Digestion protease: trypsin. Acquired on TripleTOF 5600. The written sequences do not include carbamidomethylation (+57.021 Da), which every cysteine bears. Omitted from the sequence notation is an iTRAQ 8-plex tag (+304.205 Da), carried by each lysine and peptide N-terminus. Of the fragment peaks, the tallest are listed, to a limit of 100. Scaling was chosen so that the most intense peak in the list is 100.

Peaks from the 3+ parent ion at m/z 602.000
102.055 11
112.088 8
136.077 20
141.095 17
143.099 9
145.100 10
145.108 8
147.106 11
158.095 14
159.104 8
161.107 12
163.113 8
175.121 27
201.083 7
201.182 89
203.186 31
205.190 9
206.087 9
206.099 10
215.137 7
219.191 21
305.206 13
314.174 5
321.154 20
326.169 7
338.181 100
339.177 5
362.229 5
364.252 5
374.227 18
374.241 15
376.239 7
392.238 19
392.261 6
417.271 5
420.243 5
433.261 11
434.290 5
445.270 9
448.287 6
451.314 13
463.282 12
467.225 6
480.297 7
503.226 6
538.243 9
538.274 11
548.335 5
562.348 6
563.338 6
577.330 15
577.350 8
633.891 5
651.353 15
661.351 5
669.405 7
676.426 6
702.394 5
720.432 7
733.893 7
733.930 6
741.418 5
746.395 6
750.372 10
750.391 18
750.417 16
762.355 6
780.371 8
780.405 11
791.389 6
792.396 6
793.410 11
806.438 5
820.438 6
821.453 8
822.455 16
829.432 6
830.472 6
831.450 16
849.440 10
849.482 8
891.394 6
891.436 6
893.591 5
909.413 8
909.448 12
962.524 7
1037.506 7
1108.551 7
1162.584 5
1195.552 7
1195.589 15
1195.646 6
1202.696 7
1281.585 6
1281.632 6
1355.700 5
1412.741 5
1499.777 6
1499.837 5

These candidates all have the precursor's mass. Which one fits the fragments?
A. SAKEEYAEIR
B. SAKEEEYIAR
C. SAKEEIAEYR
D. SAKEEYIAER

Answer: C
Matched b and y ions per candidate: 8 for A, 8 for B, 13 for C and 8 for D.

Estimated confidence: near certain
Peak identities: y1 = 175.121 | y2 = 338.181 | y3 = 467.225 | y5 = 651.353 | y7 = 909.448 | y9 = 1412.741 | b1 = 392.238 | b2 = 463.282 | b3^2 = 448.287 | b5^2 = 577.330 | b6^2 = 633.891 | b7^2 = 669.405 | b8^2 = 733.930 | y1-NH3 = 158.095 | y2-NH3 = 321.154 | y7-H2O = 891.436 | b2-H2O = 445.270 | b9-H2O^2 = 806.438 | a1 = 364.252 | EIA internal = 314.174 | E immonium = 102.055 | R-NH3 immonium = 112.088 | Y immonium = 136.077